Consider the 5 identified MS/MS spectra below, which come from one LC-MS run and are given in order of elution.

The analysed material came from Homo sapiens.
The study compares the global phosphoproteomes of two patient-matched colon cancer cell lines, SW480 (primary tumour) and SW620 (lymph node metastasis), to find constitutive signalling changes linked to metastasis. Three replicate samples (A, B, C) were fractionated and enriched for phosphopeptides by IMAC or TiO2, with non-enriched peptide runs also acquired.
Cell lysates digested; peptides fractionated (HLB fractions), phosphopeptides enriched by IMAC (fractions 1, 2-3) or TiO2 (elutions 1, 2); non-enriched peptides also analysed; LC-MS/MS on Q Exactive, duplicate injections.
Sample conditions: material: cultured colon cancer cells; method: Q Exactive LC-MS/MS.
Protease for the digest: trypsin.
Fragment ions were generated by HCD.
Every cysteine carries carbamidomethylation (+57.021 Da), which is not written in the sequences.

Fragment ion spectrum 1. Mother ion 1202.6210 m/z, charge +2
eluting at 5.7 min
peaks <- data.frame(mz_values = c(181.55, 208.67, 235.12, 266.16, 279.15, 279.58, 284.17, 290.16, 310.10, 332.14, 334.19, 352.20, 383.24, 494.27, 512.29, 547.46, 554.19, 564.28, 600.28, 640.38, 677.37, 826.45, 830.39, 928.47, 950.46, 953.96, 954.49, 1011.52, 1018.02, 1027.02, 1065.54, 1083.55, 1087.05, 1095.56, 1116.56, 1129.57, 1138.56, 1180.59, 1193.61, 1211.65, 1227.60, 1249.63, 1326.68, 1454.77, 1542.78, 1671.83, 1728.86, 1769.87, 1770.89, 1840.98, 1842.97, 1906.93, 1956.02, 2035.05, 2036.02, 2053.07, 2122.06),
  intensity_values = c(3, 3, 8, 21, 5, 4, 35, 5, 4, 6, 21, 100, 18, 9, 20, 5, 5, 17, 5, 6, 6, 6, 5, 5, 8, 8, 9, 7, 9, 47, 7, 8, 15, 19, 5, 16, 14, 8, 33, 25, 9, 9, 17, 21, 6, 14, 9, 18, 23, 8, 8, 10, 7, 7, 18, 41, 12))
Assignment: TLHPDLGTDKDKEQWKEVHK
Est. probability: 99%
Also possible: nothing close
Mass error: +3.8 ppm
Peak annotations: 284.17: y2 | 383.24: y3 | 512.29: y4 | 640.38: y5 | 826.45: y6 | 1083.55: y8 | 1211.65: y9 | 1326.68: y10 | 1454.77: y11 | 1840.98: y15 | 1956.02: y16 | 2053.07: y17 | 1027.02: y17 2+ | 1095.56: y18 2+ | 352.20: b3 | 564.28: b5 | 677.37: b6 | 950.46: b9 | 1011.52: b17 2+ | 1129.57: b19 2+ | 266.16: y2-H2O | 494.27: y4-H2O | 1065.54: y8-H2O | 2035.05: y17-H2O | 2036.02: y17-NH3 | 1018.02: y17-H2O 2+ | 1087.05: y18-NH3 2+ | 334.19: b3-H2O | 1193.61: p-H2O 2+ | 235.12: internal HP

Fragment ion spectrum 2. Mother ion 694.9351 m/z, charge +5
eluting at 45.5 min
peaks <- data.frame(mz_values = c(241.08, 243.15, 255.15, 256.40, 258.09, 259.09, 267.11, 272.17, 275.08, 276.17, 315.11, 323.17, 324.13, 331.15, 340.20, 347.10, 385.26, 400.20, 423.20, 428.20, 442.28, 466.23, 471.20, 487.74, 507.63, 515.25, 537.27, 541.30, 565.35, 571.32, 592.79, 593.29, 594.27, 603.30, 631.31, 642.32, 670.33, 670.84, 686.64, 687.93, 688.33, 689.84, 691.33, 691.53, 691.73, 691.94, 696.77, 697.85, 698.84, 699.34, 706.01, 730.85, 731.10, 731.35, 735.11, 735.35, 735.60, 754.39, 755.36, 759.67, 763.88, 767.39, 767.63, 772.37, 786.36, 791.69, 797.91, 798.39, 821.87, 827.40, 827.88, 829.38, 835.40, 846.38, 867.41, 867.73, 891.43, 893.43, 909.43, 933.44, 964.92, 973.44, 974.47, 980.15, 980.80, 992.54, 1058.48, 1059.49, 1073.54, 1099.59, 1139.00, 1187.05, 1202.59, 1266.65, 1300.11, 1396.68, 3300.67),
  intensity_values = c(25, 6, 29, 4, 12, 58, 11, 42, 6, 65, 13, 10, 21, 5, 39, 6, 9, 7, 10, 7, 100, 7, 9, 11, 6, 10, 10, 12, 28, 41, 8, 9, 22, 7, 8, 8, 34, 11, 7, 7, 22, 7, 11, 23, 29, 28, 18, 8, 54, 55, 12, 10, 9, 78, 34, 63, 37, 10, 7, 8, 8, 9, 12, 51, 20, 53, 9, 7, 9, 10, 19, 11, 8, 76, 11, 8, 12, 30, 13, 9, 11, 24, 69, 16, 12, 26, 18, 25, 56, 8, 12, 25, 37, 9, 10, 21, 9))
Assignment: EEFKPNKPKPCGLCNQFGHEVKDCEGLPR
Est. probability: 99%
Also possible: nothing close
Mass error: +1.8 ppm
Peak annotations: 272.17: y2 | 385.26: y3 | 442.28: y4 | 571.32: y5 | 731.35: y6 | 846.38: y7 | 974.47: y8 | 487.74: y8 2+ | 1073.54: y9 | 537.27: y9 2+ | 1202.59: y10 | 670.33: y11 2+ | 1396.68: y12 | 698.84: y12 2+ | 466.23: y12 3+ | 772.37: y13 2+ | 515.25: y13 3+ | 893.43: y15 2+ | 973.44: y16 2+ | 1058.48: y18 2+ | 1187.05: y20 2+ | 791.69: y20 3+ | 909.43: y23 3+ | 259.09: b2 | 631.31: b5 | 255.15: y2-NH3 | 592.79: y10-H2O 2+ | 593.29: y10-NH3 2+ | 689.84: y12-H2O 2+ | 827.40: y14-H2O 2+ | 827.88: y14-NH3 2+ | 964.92: y16-NH3 2+ | 241.08: b2-H2O | 697.85: b12-H2O 2+ | 754.39: b13-H2O 2+ | 891.43: b15-H2O 2+ | 691.33: p-H2O 5+ | 691.53: p-NH3 5+ | 243.15: internal NK | 258.09: internal PC | 267.11: internal HE | 275.08: internal CN | 276.17: internal FK | 315.11: internal PCG | 324.13: internal GHE | 331.15: internal CGL | 340.20: internal KPN | 347.10: internal CEG | 423.20: internal GHEV | 428.20: internal PCGL | 471.20: internal FGHE | 565.35: internal PNKPK | 691.73: p-NH3 5+ 13C | 699.34: y12 2+ 13C

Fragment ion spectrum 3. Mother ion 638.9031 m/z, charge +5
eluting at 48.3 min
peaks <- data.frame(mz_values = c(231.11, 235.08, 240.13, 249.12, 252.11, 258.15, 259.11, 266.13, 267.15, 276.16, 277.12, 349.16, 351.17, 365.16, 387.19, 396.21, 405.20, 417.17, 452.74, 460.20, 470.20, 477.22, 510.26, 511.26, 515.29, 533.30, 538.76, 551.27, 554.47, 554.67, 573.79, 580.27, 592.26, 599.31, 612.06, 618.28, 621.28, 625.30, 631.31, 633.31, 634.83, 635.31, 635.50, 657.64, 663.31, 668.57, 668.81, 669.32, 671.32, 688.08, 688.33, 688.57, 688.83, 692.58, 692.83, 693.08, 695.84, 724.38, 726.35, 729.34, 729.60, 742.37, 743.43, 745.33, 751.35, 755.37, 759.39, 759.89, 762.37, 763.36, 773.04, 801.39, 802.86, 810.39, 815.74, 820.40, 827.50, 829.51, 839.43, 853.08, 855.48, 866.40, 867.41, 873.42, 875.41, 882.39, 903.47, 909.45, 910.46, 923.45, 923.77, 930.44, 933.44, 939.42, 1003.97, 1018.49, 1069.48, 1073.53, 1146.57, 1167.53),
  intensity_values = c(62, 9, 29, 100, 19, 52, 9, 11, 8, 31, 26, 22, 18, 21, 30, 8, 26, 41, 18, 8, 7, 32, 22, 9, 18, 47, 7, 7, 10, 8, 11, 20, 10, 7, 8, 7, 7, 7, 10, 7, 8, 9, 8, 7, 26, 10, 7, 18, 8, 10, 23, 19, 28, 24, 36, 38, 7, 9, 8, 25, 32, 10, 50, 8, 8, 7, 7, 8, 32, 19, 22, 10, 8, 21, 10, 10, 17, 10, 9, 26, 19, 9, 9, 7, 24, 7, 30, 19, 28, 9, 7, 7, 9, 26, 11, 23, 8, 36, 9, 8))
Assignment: EFFPNHQWVKEETQEDKDCPIKEEK
Est. probability: 99%
Also possible: nothing close
Mass error: +2.4 ppm
Peak annotations: 276.16: y2 | 405.20: y3 | 533.30: y4 | 267.15: y4 2+ | 743.43: y6 | 903.47: y7 | 1018.49: y8 | 1146.57: y9 | 573.79: y9 2+ | 631.31: y10 2+ | 695.84: y11 2+ | 810.39: y13 2+ | 939.42: y15 2+ | 669.32: y16 3+ | 277.12: b2 | 763.36: b18 3+ | 258.15: y2-H2O | 387.19: y3-H2O | 515.29: y4-H2O | 751.35: y12-NH3 2+ | 801.39: y13-H2O 2+ | 866.40: y14-NH3 2+ | 930.44: y15-H2O 2+ | 259.11: b2-H2O | 882.39: b7-H2O | 1167.53: b9-H2O | 249.12: a2 | 635.31: p-H2O 5+ | 635.50: p-NH3 5+ | 349.16: internal PNH | 477.22: internal PNHQ | 551.27: internal HQWV | 762.37: internal PNHQWV

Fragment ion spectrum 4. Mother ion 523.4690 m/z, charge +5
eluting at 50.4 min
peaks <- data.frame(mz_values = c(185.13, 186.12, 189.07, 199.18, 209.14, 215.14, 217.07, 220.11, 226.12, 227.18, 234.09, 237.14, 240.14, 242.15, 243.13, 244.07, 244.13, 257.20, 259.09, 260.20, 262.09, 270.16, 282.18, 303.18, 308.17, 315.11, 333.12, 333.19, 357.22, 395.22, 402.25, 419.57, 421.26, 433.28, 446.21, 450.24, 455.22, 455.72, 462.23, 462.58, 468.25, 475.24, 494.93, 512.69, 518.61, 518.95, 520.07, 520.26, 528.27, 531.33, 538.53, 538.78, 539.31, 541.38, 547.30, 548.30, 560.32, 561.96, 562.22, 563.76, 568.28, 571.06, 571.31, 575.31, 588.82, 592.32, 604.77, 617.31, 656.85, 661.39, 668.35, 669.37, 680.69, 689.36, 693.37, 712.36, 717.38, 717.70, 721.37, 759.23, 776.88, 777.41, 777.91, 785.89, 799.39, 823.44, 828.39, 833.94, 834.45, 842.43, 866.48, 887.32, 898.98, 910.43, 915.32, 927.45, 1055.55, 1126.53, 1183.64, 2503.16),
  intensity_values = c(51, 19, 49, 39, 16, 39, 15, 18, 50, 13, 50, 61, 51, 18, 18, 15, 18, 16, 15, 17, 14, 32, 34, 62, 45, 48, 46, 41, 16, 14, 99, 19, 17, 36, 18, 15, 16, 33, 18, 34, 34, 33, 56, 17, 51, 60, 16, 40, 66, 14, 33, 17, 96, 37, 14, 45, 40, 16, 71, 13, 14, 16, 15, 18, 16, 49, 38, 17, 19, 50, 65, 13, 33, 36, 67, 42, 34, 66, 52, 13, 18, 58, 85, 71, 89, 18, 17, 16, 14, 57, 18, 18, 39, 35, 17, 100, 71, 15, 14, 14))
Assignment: CTALQDKLLEEEKKQMEHVQR
Est. probability: 99%
Also possible: nothing close
Mass error: +1.4 ppm
Peak annotations: 303.18: y2 | 402.25: y3 | 539.31: y4 | 270.16: y4 2+ | 668.35: y5 | 799.39: y6 | 927.45: y7 | 1055.55: y8 | 528.27: y8 2+ | 1183.64: y9 | 592.32: y9 2+ | 395.22: y9 3+ | 656.85: y10 2+ | 721.37: y11 2+ | 785.89: y12 2+ | 842.43: y13 2+ | 561.96: y13 3+ | 898.98: y14 2+ | 680.69: y16 3+ | 262.09: b2 | 333.12: b3 | 446.21: b4 | 520.26: b13 3+ | 910.43: y7-NH3 | 455.22: y7-H2O 2+ | 455.72: y7-NH3 2+ | 712.36: y11-H2O 2+ | 776.88: y12-H2O 2+ | 244.07: b2-H2O | 315.11: b3-H2O | 234.09: a2 | 520.07: p-NH3 5+ | 185.13: internal AL | 199.18: internal LL-CO | 209.14: internal HV-CO | 215.14: internal LE-CO | 227.18: internal LL | 237.14: internal HV | 242.15: internal LQ | 243.13: internal LE | 244.13: internal DK | 257.20: internal KK | 259.09: internal EE | 357.22: internal DKL

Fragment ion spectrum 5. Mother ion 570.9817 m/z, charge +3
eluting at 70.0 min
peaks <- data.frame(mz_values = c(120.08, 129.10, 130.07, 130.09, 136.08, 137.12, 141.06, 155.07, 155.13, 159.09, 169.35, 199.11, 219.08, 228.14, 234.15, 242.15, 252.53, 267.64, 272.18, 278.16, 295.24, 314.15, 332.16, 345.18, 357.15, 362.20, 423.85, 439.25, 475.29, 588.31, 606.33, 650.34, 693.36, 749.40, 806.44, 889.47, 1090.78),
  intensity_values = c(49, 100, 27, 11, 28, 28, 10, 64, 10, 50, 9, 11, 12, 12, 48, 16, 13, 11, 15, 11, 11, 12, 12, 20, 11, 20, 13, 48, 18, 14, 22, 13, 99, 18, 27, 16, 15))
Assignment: KYDKAWLLSMIQSK
Est. probability: 90%
Also possible: nothing close
Mass error: +3.4 ppm
Peak annotations: 234.15: y2 | 362.20: y3 | 475.29: y4 | 693.36: y6 | 806.44: y7 | 606.33: b5 | 129.10: y1-H2O | 130.09: y1-NH3 | 345.18: y3-NH3 | 588.31: b5-H2O | 314.15: internal LSM-H2O | 332.16: internal LSM | 136.08: Y immonium | 159.09: W immonium